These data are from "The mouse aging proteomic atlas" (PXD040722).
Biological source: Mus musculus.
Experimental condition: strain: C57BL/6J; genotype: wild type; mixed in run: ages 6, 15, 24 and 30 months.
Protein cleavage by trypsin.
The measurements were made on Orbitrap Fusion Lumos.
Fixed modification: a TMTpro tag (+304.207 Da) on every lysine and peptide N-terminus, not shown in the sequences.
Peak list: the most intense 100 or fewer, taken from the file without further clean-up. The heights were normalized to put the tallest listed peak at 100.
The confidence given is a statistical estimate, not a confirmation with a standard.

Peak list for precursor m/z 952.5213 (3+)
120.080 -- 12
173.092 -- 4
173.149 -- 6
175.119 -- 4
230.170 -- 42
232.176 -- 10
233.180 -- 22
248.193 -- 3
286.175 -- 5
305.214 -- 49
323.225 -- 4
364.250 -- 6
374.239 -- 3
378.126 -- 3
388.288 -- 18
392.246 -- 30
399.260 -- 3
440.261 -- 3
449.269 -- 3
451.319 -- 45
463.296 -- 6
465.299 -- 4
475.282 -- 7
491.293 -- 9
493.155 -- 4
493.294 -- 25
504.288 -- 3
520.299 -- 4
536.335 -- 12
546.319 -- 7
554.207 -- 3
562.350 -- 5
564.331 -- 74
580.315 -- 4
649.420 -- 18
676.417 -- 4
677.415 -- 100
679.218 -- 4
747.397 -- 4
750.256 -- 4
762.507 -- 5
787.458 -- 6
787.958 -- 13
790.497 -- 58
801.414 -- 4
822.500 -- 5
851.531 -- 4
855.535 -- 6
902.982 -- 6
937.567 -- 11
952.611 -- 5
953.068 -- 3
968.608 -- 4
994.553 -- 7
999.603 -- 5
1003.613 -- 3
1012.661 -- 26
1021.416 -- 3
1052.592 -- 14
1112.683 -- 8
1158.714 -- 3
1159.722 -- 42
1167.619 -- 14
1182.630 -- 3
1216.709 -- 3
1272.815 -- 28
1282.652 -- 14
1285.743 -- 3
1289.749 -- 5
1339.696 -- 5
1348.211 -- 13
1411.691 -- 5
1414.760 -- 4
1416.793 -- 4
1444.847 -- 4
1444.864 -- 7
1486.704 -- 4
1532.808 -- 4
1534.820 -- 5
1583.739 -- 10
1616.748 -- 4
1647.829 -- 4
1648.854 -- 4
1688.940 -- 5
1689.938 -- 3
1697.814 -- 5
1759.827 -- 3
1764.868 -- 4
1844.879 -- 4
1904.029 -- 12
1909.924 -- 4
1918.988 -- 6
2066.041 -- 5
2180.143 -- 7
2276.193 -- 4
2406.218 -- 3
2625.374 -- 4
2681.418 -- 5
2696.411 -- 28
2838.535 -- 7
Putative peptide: STAIIFDDDEGDLFKEK
Conf.: 99%
Formula: C110[13C]21H206N22[15N]6O41
Calculated mass: 2854.5422 Da
Precursor error: -0.0 ppm
Matched intensity: 63%
Bonds covered: 15 of 16
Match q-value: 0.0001
Ions assigned:
m/z 120.080: imm F
m/z 173.092: internal-TA
m/z 286.175: internal-TAI
m/z 305.214: whole tag
m/z 364.250: a1
m/z 378.126: internal-FDD
m/z 392.246: b1
m/z 399.260: internal-TAII
m/z 451.319: y1
m/z 465.299: a2
m/z 475.282: b2-H2O
m/z 493.155: internal-FDDD
m/z 493.294: b2
m/z 536.335: a3
m/z 546.319: b3-H2O
m/z 562.350: y2-H2O
m/z 564.331: b3
m/z 649.420: a4
m/z 677.415: b4
m/z 762.507: a5
m/z 787.458: y8^2
m/z 790.497: b5
m/z 822.500: internal-LFKE
m/z 937.567: b6
m/z 1012.661: y3
m/z 1052.592: b7
m/z 1159.722: y4
m/z 1167.619: b8
m/z 1272.815: y5
m/z 1282.652: b9
m/z 1411.691: b10
m/z 1444.864: y7
m/z 1583.739: b12
m/z 1688.940: y9
m/z 1689.938: y9+i
m/z 1918.988: y11
m/z 2066.041: y12
m/z 2276.193: b15